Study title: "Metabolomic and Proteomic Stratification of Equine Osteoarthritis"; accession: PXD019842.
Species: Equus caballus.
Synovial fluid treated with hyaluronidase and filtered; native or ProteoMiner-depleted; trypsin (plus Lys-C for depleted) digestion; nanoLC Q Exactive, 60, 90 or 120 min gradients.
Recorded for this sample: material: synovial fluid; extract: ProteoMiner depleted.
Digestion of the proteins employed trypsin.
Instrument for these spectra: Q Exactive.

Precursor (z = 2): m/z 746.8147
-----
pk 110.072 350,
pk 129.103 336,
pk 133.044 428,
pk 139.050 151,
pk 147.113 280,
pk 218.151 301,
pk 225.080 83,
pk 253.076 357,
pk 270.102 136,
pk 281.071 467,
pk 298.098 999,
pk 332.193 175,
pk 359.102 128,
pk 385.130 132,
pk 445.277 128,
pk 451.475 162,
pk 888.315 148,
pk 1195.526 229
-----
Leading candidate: C(+57.02)HSEDSTAC(+57.02)LNAK
Probability correct: 0.99
PTMs: carbamidomethylation on C1 and carbamidomethylation on C9
Monoisotopic mass: 1491.6082 Da
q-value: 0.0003
Source protein: Vitamin D-binding protein (GC, F6T0P6)
Protein's organism: Equus caballus
Neutral mass: 1491.615 Da
Order not fixed by the main ion series: C1-H2, E4-A8
Assignments: 147.113 is y1 +K, 218.151 is y2 +A, 332.193 is y3 +N, 445.277 is y4 +L, 1195.526 is y11, 298.098 is b2 +C(+57.02)H, 385.130 is b3 +S, 888.315 is b8, 129.103 is y1-H2O, 133.044 is a1, 270.102 is a2, 110.072 is Imm-H